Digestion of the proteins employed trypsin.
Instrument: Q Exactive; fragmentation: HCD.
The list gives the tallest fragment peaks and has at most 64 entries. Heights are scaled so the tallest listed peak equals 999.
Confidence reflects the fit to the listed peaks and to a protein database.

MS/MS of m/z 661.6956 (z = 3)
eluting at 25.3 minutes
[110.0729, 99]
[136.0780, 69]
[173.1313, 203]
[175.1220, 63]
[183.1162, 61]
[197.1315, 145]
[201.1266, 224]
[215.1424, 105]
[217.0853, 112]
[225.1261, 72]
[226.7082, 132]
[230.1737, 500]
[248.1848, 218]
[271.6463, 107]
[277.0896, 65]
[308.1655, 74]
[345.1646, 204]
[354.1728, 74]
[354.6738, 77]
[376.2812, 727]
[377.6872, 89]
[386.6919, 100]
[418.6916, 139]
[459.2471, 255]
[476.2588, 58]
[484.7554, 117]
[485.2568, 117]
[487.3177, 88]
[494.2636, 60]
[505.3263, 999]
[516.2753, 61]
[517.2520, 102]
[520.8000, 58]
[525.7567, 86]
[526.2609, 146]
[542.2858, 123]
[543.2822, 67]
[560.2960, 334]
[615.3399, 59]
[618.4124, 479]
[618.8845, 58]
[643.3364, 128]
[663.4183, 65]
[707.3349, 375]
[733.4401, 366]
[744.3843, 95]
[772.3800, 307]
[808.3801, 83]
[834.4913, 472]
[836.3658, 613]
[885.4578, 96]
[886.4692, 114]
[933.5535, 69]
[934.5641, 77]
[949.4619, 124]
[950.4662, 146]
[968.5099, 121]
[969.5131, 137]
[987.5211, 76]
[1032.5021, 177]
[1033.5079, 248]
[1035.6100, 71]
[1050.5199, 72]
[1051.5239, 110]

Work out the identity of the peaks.
y1 (376.2812); y2 (505.3263); y3 (618.4124); y4 (733.4401); y5 (834.4913); y6 (933.5535); b2 (459.2471); b3 (560.2960); b4 (707.3349); b6 (949.4619); b7 (1050.5199); y2-H2O (487.3177); b3-H2O (542.2858); b4-CH4SO (643.3364); b5-CH4SO (772.3800); b6-CH4SO (885.4578); b7-H2O (1032.5021); TV-CO internal (173.1313); TV-H2O internal (183.1162); LT-H2O internal (197.1315); TV internal (201.1266); LT internal (215.1424); DT internal (217.0853); M[+15.9949]E internal (277.0896); whole tag (230.1737); b3-H2O 13C (543.2822); y6 13C (934.5641); b6 13C (950.4662)

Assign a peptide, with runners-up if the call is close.
[+229.1629]-NDTM[+15.9949]ELTVTDIEK[+229.1629]
Confidence in the match: 99%
Also possible: none close

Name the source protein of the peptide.
ATP synthase subunit delta, chloroplastic (ATPD, Q9SSS9), residues 66 to 78.